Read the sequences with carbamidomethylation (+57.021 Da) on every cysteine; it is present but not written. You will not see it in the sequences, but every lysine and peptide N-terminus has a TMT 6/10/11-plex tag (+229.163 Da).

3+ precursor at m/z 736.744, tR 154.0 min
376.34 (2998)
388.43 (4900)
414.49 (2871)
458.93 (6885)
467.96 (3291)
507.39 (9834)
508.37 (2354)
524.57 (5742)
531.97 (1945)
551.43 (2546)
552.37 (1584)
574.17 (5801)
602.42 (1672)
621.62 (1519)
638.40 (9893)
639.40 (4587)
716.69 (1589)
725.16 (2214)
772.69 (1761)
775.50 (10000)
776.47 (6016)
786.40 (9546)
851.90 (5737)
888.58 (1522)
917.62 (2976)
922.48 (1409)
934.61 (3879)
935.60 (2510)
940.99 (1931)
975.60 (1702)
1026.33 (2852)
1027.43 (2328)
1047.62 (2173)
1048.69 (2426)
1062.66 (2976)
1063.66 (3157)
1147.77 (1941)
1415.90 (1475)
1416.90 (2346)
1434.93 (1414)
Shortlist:
1) VSSVSSSALVSSLHMMK (confident)
Molecular formula: C89[13C]8H168N22[15N]2O29S2
Calculated monoisotopic mass: 2207.2060 Da
Bonds covered: 11 of 16
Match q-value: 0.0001
Protein's organism: Homo sapiens
Identified fragments:
| m/z | ion |
|---|---|
| 376.34 | y1 |
| 388.43 | a2 or y4++ |
| 458.93 | b8-H2O++ |
| 467.96 | b8++ |
| 507.39 | y2 |
| 508.37 | y2 iso1 |
| 524.57 | b9++ |
| 531.97 | y7++ |
| 574.17 | b10++ |
| 602.42 | b4 |
| 638.40 | y3 |
| 639.40 | y3 iso1 |
| 775.50 | y4 |
| 786.40 | b14++ |
| 851.90 | b15++ |
| 888.58 | y5 |
| 934.61 | b8 |
| 935.60 | b8 iso1 |
| 940.99 | y16++ |
| 975.60 | y6 |
| 1047.62 | b9 |
| 1062.66 | y7 |
| 1415.90 | b13-H2O or y11-NH3 |

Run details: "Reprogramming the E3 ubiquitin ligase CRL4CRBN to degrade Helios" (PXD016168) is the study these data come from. Organism: Homo sapiens. Sample details: run type: fraction series; strain: Jurkat; material: cells; health: T-cell acute lymphoblastic leukemia cell line; time: 4 hours; tmt channels: vehicle (DMSO) x3, ALV1 1 µM, ALV2 1 µM; fraction: 11. Cleavage enzyme: trypsin. Instrument: Orbitrap Fusion Lumos; fragmentation: CID. Low-resolution MS/MS; allow 0.5 m/z on fragment masses.